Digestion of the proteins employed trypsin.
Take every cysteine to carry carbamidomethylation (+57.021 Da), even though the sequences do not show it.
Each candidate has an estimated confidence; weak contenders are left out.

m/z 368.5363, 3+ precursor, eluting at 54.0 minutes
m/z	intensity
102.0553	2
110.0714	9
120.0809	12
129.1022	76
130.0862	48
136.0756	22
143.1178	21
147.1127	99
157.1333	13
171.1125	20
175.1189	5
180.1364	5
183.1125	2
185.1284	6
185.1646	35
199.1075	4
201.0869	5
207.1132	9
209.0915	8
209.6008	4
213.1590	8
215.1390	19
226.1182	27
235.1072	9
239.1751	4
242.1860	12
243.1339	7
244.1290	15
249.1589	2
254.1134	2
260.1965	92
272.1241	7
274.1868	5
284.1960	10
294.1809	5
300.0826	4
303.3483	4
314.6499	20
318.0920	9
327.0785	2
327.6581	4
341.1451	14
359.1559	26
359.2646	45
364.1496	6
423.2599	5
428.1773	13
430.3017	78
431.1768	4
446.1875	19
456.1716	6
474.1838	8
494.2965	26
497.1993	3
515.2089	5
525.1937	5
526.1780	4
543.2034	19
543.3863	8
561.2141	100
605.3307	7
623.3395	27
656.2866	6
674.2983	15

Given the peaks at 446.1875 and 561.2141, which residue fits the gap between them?
The residue mass of aspartate (D) is 115.0269, which matches the gap of 115.0266.

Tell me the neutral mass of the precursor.
1102.587 Da, where the mass equals 3 times (m/z − 1.00728).

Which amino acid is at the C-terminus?
It is lysine (K).

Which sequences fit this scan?
DKDSDLAVIK (very high)

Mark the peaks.
y1-18 (129.1022), y1-17 (130.0862), int(AV-28) (143.1178), y1 (147.1127), int(LA-28) (157.1333), int(AV) (171.1125), y3^2+ (180.1364), int(LA) (185.1284), int(VI-28) (185.1646), int(VI) (213.1590), b2-18 (226.1182), y2-18 (242.1860), b2 (244.1290), y2 (260.1965), int(LAV) (284.1960), int(DSD-18) (300.0826), int(DSD) (318.0920), b3-18 (341.1451), b3 (359.1559), y3 (359.2646), b4-18 (428.1773), y4 (430.3017), int(DSDL) (431.1768), b4 (446.1875), b5-18 (543.2034), y5 (543.3863), b5 (561.2141), b6-18 (656.2866), b6 (674.2983)

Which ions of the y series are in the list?
y1, y2, y3, y4 and y5.

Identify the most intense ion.
m/z 561.2141 is labelled b5, which refers to the first 5 residues (DKDSD), charge 1+.

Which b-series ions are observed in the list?
b2, b3, b4, b5 and b6.